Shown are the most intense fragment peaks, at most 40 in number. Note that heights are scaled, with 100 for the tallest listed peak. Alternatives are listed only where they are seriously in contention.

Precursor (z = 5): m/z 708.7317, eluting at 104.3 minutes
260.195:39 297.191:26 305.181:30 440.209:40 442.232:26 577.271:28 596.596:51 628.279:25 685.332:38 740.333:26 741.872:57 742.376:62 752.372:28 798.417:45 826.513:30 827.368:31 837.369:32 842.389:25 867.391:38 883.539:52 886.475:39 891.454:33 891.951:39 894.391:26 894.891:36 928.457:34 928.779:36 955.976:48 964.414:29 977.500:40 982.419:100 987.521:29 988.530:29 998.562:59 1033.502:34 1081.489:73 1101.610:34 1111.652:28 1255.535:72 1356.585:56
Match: LVIPGGIDTSTHFHQTFM[Oxidation]NATC[Propionamide]VDDFYHGTK
Estimated confidence: 90%
Alternative assignments: -
Modified residues: oxidation on M18 and propionamide on C22; Formula: C157H231N41O49S2; Monoisotopic mass: 3538.6286 Da; Matched intensity: 32%; From protein: Dihydropyrimidinase-related protein 5 (DPYSL5, Q9BPU6); Protein positions: 57-87; Precursor neutral mass: 3538.622 Da
What each peak is: {"y3": 305.181, "y4": 442.232, "y6": 752.372, "y7": 867.391, "y8": 982.419, "y9": 1081.489, "y10": 1255.535, "y10^2+": 628.279, "y11": 1356.585, "y8-18": 964.414, "int. PGGID": 440.209}

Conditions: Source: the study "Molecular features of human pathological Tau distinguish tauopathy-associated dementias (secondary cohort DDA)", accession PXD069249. Sample from Homo sapiens. Recorded for this sample: material: brain tissue, Brodmann area 39; extract: sarkosyl-insoluble fraction; clinical group: corticobasal degeneration. The digest was prepared with trypsin. The instrument in this experiment was Q Exactive HF; ions were fragmented by HCD.